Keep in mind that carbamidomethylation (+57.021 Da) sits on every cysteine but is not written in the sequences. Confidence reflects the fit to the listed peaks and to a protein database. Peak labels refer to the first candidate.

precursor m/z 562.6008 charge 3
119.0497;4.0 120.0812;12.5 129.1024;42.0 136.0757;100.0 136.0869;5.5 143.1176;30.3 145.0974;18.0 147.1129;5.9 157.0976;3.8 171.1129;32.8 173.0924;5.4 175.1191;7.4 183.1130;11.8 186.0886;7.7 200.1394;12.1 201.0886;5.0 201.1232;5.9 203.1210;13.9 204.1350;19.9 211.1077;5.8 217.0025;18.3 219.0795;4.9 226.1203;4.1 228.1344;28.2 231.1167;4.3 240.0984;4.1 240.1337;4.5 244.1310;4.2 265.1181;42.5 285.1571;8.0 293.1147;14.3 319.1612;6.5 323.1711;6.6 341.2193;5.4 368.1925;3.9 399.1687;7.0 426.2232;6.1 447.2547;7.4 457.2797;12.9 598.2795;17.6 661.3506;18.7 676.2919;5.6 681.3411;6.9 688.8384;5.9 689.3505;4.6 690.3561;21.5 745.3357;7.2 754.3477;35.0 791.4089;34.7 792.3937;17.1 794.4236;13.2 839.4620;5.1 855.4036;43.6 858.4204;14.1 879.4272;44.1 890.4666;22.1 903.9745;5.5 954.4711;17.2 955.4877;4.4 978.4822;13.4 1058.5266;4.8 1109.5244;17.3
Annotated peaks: y1+ +K (147.1129), y2+ +G (204.1350), y3+ +D (319.1612), y4+ +K (447.2547), y6+ +VD (661.3506), y7+ +M (792.3937), y8+ +S (879.4272), y9+ +V (978.4822), y10+ +M (1109.5244), b2+ +YE (293.1147), y1-H2O+ (129.1024), y13-NH3++ (688.8384), a2+ (265.1181), internal-QGV (285.1571), immonium Y (136.0757)
Hits:
- YEQGVMVSMVDKDGK (very strong)
Chemical formula: C71H116N18O25S2; Mass error: +0.3 ppm; Matched intensity: 39%; Source protein: Sua5/YciO/YrdC/YwlC family protein (IGS65_001690, A0AAX1K366); Location: 200-214; Neutral mass: 1684.781 Da; Order not fixed by the main ion series: Y1-E2, Q3-V5, V10-D11
Another precursor seems to contribute: INLQGTTVLM[+15.9949]ATHNR (3+), giving y1+ (175.1191), b2+ (228.1344), b3+ (341.2193), y3+ (426.2232), y6+ (745.3357), y7+ (858.4204)

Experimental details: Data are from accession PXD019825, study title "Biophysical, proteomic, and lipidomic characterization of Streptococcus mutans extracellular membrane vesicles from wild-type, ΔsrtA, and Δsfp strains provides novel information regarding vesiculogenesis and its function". This sample is of Streptococcus mutans serotype C origin. Sample conditions: material: cytoplasmic membrane; medium: Terleckyj defined medium; genotype: srtA deletion. The proteins underwent trypsin digestion. MS/MS acquired on Q Exactive HF.